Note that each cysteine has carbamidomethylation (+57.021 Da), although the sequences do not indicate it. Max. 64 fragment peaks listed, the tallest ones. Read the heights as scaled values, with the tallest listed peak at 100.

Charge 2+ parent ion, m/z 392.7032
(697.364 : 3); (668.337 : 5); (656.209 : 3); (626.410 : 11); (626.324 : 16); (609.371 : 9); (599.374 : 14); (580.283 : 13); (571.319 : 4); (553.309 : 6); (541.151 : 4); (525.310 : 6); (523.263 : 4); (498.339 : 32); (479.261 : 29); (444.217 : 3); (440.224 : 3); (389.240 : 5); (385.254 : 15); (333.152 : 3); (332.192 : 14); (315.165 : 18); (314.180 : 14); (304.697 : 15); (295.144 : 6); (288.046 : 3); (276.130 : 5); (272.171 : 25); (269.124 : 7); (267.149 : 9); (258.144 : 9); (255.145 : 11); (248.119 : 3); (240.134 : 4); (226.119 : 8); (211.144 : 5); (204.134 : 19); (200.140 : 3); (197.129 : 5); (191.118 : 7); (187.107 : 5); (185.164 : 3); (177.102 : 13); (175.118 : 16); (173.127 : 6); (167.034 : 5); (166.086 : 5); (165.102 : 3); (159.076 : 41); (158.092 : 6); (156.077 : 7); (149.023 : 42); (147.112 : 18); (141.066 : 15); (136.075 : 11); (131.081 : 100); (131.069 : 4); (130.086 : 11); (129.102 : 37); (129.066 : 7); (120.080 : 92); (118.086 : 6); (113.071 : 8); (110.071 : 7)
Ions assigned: {"120.080": "imm(F)", "129.102": "y1-H2O", "130.086": "y1-NH3", "131.081": "a2", "141.066": "b2-H2O", "147.112": "y1", "159.076": "b2", "187.107": "y2-NH3", "204.134": "y2", "240.134": "y4++", "267.149": "FF-CO internal", "295.144": "FF internal", "314.180": "y3-H2O", "315.165": "y3-NH3", "332.192": "y3", "333.152": "FQG internal", "479.261": "y4", "626.324": "y5", "697.364": "y6"}
Peptide matches:
  SAFFQGK (very high)
Mods: none; Elemental formula: C37H53N9O10; Calculated mass: 783.3915 Da; Mass error: +0.4 ppm; Matched intensity: 54%; Protein: Sterol carrier protein 2 (SCP2, P22307); Measured neutral mass: 783.392 Da; Termini: one end was not made by the enzyme; Order taken from the database: none

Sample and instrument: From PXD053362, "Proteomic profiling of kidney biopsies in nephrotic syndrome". The sample originates from Homo sapiens. Kidney biopsies from children and adults with idiopathic nephrotic syndrome, classified as minimal change disease or focal segmental glomerulosclerosis across three age groups, were laser-microdissected into glomeruli and tubulointerstitium and analysed by label-free proteomics. The aim was to find proteomic patterns related to histological pattern and age. Experimental condition: material: laser-microdissected kidney biopsy tissue (FFPE); clinical group: idiopathic nephrotic syndrome. Enzyme: trypsin. How were the spectra acquired? On Orbitrap Exploris 480, using HCD.